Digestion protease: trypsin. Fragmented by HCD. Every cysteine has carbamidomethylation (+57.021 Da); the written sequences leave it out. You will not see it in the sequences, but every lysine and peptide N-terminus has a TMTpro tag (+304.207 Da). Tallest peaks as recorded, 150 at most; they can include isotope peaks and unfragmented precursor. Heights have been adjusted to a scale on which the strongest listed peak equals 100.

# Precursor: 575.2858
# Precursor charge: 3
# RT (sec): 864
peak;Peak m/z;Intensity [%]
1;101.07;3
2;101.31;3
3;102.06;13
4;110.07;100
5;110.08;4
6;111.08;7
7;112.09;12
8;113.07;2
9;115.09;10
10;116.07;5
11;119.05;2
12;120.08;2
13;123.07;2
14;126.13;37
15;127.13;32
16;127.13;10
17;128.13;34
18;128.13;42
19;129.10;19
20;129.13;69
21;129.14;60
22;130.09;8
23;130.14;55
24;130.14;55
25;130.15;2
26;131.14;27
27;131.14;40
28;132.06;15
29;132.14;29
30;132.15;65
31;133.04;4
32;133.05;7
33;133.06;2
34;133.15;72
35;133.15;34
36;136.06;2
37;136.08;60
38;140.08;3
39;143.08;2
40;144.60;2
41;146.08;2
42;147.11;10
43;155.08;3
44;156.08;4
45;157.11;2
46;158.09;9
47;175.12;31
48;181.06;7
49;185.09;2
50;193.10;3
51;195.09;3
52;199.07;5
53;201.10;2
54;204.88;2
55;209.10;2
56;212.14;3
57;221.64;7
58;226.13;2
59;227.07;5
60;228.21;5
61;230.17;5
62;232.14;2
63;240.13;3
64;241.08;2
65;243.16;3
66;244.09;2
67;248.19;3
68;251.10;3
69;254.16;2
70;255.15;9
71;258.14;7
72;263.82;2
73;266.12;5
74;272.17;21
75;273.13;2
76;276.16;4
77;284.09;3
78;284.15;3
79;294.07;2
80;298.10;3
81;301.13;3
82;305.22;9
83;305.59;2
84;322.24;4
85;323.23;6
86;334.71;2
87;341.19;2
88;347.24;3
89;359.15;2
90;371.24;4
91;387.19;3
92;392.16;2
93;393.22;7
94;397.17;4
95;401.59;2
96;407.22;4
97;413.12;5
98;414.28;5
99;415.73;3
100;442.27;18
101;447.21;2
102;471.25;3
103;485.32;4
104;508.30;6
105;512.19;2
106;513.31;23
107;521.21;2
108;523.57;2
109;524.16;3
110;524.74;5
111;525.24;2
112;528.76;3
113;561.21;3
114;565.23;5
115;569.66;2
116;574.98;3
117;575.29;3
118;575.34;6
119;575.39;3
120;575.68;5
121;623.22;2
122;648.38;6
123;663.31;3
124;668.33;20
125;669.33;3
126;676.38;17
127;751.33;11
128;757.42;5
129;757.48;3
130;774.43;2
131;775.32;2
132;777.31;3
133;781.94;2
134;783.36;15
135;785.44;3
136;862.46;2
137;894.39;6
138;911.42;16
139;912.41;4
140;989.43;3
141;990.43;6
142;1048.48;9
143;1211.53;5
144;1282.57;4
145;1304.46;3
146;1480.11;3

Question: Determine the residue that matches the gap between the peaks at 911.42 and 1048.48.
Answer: The distance between the peaks is 137.06, which fits the residue mass of histidine (H), 137.06.

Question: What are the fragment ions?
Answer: y1 175.12, y2 272.17, y3 371.24, y4 508.30, y5 668.33, y6 783.36, y7 911.42, y8 1048.48, y8++ 524.74, y9 1211.53, y10 1282.57, b1 442.27, b1++ 221.64, b2 513.31, b3 676.38, b4++ 407.22, b5++ 471.25, b6++ 528.76, y1-H2O 157.11, y1-NH3 158.09, y2-H2O 254.16, y2-NH3 255.15, y7-NH3 894.39, y7-H2O++ 447.21, a1 414.28, a2 485.32, a3 648.38, int(QD) 244.09, int(HQ) 266.12, int(YH-CO) 273.13, int(CH) 298.10, int(YH) 301.13, int(CHV) 397.17, int(DCH) 413.12, int(DCHV) 512.19, Q immonium 101.07, H immonium 110.07, R-NH3 immonium 112.09, C(cam) immonium 133.04, Y immonium 136.08, cleaved tag 305.22, tag reporter 126.13, tag reporter 127.13, tag reporter 127.13, tag reporter 128.13, tag reporter 128.13, tag reporter 129.13, tag reporter 129.14, tag reporter 130.14, tag reporter 130.14, tag reporter 130.15, tag reporter 131.14, tag reporter 131.14, tag reporter 132.14, tag reporter 132.15, tag reporter 133.15, tag reporter 133.15, H immonium iso1 111.08, y8++ iso1 525.24, y5 iso1 669.33, y7 iso1 912.41

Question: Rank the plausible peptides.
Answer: {"HAYHQDCHVPR": 0.99}

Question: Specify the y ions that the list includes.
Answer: y1, y2, y3, y4, y5, y6, y7, y8, y9 and y10.

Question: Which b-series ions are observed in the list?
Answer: b1, b2, b3, b4, b5 and b6.

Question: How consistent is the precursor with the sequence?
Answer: The calculated m/z equals 575.2851; accordingly, the error equals +1.3 ppm.

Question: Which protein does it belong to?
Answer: PHD finger protein 1 (PHF1, O43189, Homo sapiens), residues 112 to 122.